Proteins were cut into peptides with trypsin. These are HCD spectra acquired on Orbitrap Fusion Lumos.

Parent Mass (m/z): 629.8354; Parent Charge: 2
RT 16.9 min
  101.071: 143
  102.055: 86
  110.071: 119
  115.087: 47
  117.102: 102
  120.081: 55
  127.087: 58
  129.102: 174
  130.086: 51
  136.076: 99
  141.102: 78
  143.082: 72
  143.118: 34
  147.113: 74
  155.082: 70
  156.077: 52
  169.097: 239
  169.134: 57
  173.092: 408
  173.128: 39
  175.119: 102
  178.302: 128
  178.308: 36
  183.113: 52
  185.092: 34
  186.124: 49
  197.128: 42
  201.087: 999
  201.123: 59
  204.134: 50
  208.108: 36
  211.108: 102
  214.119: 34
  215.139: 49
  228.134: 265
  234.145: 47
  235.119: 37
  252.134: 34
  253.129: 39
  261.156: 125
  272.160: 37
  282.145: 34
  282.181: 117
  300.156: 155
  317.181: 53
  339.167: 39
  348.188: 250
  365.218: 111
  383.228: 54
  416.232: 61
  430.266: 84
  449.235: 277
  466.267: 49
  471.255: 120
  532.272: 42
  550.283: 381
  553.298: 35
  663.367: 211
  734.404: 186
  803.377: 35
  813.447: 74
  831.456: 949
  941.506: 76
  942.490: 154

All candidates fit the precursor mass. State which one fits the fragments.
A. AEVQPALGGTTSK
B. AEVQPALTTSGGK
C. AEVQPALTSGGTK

Candidate B, AEVQPALTTSGGK.

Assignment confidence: 0.99
Annotated peaks: imm Q at 101.071 | imm E at 102.055 | y1-H2O at 129.102 | y1-NH3 at 130.086 | PA-CO internal at 141.102 | y1 at 147.113 | PA internal at 169.097 | a2 at 173.092 | y2-H2O at 186.124 | LT-H2O internal at 197.128 | b2 at 201.087 | y2 at 204.134 | LT internal at 215.139 | VQ internal at 228.134 | y3 at 261.156 | a3 at 272.160 | b3-H2O at 282.145 | PAL internal at 282.181 | b3 at 300.156 | y4 at 348.188 | PALT internal at 383.228 | y9 2+ at 416.232 | y5 at 449.235 | y10-H2O 2+ at 471.255 | y6-H2O at 532.272 | y6 at 550.283 | y7 at 663.367 | y8 at 734.404 | y9-H2O at 813.447 | y9 at 831.456 | y10-H2O at 941.506 | y10-NH3 at 942.490